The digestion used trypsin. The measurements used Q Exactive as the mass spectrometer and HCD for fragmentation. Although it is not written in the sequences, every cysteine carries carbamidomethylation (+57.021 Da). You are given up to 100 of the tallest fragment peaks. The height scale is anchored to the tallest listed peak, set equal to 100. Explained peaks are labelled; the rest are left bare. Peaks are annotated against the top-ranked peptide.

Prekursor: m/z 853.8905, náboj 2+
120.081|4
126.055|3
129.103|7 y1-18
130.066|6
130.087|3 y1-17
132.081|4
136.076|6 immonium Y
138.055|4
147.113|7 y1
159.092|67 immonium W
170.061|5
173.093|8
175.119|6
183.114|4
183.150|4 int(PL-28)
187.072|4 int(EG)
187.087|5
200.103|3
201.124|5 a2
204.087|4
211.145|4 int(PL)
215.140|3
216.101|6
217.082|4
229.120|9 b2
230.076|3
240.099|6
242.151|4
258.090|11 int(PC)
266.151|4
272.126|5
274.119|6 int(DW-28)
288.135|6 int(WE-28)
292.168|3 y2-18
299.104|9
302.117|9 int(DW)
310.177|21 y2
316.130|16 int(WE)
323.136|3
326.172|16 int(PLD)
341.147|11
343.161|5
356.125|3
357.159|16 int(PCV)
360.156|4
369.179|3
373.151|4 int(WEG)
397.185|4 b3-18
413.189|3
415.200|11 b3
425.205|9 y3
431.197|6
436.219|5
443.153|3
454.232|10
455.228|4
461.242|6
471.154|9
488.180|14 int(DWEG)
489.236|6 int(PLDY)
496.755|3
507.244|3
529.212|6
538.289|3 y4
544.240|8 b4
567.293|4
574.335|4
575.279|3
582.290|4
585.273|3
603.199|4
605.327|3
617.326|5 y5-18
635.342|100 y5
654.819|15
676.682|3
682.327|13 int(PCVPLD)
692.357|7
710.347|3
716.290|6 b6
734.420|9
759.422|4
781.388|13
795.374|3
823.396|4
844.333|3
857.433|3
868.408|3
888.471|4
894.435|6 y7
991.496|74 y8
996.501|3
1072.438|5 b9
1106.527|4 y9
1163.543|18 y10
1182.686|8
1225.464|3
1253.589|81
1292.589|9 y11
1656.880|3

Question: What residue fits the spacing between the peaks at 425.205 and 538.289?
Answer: Subtraction gives 113.084, which matches the residue mass of leucine or isoleucine (L/I) (113.084).

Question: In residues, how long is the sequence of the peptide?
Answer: The peptide is 14 residues long.

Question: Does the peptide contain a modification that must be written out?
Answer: Nope.

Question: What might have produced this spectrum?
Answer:
- IDWEGDPCVPLDYK (0.99)

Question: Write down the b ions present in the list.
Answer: b2, b3, b4, b6 and b9.

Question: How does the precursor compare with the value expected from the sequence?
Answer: The mass error is +0.4 ppm, as the calculated m/z is 853.8902.